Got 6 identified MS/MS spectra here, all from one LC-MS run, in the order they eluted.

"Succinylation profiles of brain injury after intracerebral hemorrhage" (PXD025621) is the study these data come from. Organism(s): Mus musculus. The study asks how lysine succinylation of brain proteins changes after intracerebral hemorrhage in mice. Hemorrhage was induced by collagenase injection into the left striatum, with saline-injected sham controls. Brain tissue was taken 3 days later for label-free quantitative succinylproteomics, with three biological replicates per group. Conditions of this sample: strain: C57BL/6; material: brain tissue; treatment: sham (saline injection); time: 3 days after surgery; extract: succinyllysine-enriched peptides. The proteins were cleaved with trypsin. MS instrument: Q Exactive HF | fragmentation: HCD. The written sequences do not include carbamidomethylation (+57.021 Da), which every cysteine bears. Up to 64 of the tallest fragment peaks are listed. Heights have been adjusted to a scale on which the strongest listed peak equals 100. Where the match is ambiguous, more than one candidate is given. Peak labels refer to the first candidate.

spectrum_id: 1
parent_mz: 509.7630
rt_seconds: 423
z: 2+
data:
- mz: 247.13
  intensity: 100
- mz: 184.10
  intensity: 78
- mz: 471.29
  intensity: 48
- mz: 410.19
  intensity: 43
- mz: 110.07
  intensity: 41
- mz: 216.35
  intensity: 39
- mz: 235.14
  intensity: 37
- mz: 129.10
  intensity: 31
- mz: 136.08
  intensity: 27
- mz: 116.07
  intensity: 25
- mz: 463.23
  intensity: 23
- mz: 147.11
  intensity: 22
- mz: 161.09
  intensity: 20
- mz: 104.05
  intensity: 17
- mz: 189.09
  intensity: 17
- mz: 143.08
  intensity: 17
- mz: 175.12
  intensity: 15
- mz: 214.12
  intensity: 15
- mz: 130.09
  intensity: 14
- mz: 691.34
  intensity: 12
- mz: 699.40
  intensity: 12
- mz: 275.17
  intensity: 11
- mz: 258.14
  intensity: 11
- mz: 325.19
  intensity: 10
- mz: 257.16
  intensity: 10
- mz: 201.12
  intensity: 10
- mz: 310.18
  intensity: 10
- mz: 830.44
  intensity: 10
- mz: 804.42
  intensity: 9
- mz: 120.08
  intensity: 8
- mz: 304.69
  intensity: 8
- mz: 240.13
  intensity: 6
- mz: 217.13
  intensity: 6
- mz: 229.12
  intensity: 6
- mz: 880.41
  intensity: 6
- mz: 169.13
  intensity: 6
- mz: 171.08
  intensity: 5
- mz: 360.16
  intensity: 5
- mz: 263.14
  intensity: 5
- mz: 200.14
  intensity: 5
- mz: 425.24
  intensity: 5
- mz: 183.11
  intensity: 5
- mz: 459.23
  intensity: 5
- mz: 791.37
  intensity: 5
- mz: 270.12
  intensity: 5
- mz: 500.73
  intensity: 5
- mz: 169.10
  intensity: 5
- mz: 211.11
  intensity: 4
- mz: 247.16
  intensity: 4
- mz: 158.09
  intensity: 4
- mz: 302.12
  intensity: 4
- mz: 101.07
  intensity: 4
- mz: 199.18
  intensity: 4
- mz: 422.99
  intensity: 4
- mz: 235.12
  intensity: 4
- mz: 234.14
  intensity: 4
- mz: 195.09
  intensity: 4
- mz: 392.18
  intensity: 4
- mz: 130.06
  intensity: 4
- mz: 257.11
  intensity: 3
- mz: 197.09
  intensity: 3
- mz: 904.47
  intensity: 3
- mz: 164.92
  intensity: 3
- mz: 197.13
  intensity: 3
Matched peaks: 471.29 (y4); 129.10 (y1-H2O); 147.11 (y1); 161.09 (a2); 104.05 (immonium M); 189.09 (b2); 130.09 (y1-NH3); 699.40 (y5); 275.17 (y2); 258.14 (y2-NH3); 325.19 (internal PVQ); 257.16 (y2-H2O); 830.44 (y6); 171.08 (b2-H2O); 425.24 (internal K[+100.0160]PV); 302.12 (b3-H2O); 101.07 (immonium Q)
Likeliest peptide: STMK[+100.0160]PVQK, probability 98%
Formula: C43H75N11O15S
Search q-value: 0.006
Measured neutral mass: 1017.511 Da

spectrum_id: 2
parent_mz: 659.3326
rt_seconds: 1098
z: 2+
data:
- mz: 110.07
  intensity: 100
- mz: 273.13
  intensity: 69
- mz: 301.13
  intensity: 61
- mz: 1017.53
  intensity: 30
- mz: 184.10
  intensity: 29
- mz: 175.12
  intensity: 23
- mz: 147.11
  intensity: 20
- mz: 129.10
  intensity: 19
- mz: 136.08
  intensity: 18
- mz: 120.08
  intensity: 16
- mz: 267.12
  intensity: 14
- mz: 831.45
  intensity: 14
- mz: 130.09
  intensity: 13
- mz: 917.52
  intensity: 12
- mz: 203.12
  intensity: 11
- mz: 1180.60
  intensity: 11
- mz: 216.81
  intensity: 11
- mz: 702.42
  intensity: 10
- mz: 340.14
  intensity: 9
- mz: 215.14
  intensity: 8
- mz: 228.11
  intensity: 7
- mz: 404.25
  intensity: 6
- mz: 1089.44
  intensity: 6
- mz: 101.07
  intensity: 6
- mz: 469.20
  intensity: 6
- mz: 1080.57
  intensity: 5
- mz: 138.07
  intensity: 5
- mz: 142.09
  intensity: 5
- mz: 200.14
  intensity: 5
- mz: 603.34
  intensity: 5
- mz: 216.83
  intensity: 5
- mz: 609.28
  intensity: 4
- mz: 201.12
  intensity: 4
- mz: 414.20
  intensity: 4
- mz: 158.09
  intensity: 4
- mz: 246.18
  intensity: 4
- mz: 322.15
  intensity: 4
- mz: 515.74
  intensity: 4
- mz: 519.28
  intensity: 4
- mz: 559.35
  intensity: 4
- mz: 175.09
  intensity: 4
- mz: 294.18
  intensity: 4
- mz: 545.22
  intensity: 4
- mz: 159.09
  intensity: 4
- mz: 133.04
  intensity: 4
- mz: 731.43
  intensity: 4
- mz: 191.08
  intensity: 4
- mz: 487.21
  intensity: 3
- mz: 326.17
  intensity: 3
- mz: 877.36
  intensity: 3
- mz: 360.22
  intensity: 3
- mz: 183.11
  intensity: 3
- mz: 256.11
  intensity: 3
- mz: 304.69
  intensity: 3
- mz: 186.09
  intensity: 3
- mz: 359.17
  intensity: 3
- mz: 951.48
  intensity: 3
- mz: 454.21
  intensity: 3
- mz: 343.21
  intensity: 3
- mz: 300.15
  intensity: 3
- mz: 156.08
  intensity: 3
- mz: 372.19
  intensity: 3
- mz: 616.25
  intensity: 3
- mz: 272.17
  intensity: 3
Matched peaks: 110.07 (immonium H); 273.13 (a2); 301.13 (b2); 1017.53 (y7); 175.12 (y1); 136.08 (immonium Y); 831.45 (y6); 1180.60 (y8); 702.42 (y5); 469.20 (b3-H2O); 603.34 (y4); 201.12 (internal VT); 158.09 (y1-NH3); 159.09 (immonium W); 487.21 (b3); 183.11 (internal VT-H2O); 616.25 (b4)
Likeliest peptide: HYWEVTVK[+100.0160]R, probability 99%
Formula: C61H88N16O17
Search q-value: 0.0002
Measured neutral mass: 1316.651 Da

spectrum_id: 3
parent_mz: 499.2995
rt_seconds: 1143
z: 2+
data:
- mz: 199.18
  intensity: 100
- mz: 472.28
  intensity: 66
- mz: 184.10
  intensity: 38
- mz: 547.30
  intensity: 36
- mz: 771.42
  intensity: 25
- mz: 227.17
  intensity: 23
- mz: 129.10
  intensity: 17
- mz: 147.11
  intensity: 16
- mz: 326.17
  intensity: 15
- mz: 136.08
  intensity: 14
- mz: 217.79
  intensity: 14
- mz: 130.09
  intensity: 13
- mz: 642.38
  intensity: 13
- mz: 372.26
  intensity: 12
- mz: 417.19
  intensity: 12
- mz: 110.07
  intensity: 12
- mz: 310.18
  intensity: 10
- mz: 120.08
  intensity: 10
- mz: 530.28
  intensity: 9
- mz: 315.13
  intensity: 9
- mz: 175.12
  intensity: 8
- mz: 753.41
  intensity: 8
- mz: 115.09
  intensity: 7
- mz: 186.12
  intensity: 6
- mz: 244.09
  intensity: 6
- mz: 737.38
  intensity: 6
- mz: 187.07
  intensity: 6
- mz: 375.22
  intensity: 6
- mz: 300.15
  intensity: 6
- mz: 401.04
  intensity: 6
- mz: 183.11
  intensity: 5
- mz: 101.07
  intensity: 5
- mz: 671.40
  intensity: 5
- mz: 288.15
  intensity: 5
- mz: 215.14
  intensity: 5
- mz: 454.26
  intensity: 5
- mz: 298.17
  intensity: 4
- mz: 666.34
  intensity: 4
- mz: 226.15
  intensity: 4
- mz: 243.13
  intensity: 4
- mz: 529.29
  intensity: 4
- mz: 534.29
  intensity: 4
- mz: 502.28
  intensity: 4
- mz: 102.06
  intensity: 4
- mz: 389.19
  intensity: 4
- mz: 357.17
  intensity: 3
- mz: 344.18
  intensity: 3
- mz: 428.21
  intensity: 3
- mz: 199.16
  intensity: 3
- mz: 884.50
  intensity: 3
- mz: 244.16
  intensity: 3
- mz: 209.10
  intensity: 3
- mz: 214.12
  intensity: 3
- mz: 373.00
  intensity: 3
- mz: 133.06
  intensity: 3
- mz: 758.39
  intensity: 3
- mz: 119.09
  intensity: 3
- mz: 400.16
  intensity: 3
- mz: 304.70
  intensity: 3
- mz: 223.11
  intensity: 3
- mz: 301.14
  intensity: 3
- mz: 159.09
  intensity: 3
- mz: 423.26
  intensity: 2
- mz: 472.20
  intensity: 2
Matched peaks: 199.18 (a2); 472.28 (y3); 771.42 (y6); 227.17 (b2); 129.10 (y1-H2O); 147.11 (y1); 326.17 (internal PK[+100.0160]); 130.09 (y1-NH3); 642.38 (y5); 753.41 (y6-H2O); 187.07 (internal EG); 375.22 (y2); 300.15 (internal IEG); 454.26 (y3-H2O); 298.17 (internal PK[+100.0160]-CO); 102.06 (immonium E)
Likeliest peptide: LIEGLPK[+100.0160]K, probability 99%
Formula: C46H80N10O14
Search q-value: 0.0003
Measured neutral mass: 996.584 Da

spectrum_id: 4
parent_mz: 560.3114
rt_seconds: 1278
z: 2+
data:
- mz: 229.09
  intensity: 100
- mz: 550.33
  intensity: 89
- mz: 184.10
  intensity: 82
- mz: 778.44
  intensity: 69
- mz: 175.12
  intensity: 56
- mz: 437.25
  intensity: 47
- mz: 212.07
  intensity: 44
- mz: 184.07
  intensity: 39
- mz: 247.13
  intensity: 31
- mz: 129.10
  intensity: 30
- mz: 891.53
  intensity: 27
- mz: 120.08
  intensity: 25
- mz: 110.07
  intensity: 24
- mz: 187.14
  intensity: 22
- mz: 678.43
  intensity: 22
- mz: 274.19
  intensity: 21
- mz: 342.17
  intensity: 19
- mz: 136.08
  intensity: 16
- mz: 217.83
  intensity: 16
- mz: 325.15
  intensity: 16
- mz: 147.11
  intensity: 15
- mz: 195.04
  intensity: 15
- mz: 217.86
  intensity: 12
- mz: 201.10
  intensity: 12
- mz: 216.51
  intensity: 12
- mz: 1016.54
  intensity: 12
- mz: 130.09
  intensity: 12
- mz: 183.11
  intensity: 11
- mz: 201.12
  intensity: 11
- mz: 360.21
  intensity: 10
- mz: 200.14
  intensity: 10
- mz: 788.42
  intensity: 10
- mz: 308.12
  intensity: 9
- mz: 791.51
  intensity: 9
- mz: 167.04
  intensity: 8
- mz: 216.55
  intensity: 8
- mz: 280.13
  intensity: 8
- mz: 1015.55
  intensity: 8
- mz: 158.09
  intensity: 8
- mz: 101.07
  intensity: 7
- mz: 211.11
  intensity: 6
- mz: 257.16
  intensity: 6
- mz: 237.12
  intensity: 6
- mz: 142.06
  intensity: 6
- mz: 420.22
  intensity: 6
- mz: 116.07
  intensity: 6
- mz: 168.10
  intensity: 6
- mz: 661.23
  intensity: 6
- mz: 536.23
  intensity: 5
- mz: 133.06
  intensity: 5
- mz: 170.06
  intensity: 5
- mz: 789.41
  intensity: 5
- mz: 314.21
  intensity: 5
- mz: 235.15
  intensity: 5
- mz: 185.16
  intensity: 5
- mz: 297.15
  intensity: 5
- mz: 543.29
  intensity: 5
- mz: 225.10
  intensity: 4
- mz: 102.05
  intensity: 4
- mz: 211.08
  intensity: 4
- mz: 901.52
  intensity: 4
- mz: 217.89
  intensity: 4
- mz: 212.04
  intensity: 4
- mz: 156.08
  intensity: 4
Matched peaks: 229.09 (b2); 550.33 (y4); 778.44 (y5); 175.12 (y1); 437.25 (y3); 212.07 (b2-NH3); 891.53 (y6); 274.19 (y2); 136.08 (immonium Y); 325.15 (b3-NH3); 201.10 (a2); 158.09 (y1-NH3); 257.16 (y2-NH3); 420.22 (y3-NH3); 211.08 (b2-H2O)
Likeliest peptide: NNIK[+100.0160]LYVR, probability 99%
Formula: C50H82N14O15
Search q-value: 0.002
Measured neutral mass: 1118.608 Da

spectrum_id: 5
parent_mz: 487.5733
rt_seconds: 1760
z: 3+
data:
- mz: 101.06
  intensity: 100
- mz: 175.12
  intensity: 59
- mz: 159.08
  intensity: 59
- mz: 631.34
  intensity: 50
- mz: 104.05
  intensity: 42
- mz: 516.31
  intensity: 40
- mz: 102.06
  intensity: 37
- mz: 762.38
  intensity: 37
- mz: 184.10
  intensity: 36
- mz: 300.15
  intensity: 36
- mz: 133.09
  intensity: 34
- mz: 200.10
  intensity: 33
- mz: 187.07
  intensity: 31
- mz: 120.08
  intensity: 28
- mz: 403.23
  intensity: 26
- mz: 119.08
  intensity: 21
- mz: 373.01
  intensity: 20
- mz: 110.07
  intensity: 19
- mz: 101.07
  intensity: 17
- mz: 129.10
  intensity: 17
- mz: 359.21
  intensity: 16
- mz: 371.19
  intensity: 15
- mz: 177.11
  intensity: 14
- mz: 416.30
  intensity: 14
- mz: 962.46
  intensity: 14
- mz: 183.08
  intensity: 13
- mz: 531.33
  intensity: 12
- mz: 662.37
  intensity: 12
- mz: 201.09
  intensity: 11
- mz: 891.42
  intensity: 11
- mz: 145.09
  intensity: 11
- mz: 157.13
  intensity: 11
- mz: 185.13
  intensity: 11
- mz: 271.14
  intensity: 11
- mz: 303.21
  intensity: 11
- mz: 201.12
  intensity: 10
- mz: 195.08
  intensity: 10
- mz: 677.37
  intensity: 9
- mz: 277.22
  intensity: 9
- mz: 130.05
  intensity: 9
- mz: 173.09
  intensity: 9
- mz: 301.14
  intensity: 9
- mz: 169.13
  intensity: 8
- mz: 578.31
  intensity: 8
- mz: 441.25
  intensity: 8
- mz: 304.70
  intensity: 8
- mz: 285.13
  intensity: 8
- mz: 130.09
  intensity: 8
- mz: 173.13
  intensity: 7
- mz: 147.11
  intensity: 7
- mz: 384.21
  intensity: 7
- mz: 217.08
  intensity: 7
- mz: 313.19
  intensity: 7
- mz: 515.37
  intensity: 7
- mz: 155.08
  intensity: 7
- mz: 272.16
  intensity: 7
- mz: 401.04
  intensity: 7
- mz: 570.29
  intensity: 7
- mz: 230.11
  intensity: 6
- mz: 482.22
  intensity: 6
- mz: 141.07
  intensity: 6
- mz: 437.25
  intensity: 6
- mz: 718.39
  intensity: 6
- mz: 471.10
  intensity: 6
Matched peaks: 175.12 (y1); 159.08 (a2); 631.34 (y4); 104.05 (immonium M); 516.31 (y3); 102.06 (immonium E); 762.38 (y5); 300.15 (b3); 187.07 (b2); 403.23 (y2); 101.07 (immonium Q); 371.19 (b4); 962.46 (y7); 891.42 (y6); 271.14 (internal AQA); 313.19 (internal IAQ); 272.16 (a3); 570.29 (b6); 482.22 (b5-NH3)
Likeliest peptide: DAIAQAEMDLK[+100.0160]R, probability 99%
Formula: C60H101N17O23S
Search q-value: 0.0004
Measured neutral mass: 1459.698 Da

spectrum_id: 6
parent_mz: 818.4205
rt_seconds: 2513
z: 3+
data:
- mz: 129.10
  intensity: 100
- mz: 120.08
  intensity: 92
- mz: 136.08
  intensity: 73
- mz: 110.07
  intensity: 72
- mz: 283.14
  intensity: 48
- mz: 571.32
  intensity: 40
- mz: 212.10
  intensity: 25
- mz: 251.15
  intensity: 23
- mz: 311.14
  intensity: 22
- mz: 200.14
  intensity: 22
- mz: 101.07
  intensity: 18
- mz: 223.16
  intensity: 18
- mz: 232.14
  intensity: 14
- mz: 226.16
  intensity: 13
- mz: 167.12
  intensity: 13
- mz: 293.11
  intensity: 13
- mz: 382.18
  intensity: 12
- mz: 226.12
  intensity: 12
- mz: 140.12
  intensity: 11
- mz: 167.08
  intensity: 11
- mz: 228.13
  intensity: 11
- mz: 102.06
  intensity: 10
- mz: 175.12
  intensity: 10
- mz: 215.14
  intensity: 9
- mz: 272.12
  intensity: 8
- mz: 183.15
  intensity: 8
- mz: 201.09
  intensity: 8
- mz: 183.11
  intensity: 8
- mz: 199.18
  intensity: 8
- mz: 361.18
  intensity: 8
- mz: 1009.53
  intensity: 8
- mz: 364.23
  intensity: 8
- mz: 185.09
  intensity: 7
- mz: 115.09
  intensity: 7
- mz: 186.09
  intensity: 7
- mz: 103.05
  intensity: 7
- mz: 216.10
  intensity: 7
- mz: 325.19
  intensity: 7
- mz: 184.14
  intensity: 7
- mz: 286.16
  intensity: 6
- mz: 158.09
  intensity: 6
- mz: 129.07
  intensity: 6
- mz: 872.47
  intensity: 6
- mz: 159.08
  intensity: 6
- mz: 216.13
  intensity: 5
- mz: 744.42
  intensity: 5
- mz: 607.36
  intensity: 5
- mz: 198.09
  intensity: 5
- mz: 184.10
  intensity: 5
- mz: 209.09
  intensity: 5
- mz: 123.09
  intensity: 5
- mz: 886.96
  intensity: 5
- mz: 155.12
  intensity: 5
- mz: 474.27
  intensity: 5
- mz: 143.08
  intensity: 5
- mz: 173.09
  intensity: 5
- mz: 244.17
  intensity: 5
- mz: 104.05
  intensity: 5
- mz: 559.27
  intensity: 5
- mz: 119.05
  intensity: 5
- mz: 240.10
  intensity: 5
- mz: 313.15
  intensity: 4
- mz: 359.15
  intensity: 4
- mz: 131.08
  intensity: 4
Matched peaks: 120.08 (immonium F); 136.08 (immonium Y); 110.07 (immonium H); 283.14 (a2); 311.14 (b2); 101.07 (immonium Q); 382.18 (b3); 102.06 (immonium E); 175.12 (y1); 272.12 (internal AAE); 1009.53 (y8); 158.09 (y1-NH3); 872.47 (y7); 744.42 (y6); 607.36 (y5); 886.96 (y15 2+); 104.05 (immonium M)
Likeliest peptide: FYAAEVTSALMFLHQHGVIYR, probability 90%
Formula: C115H169N29O29S
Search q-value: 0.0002
Measured neutral mass: 2452.240 Da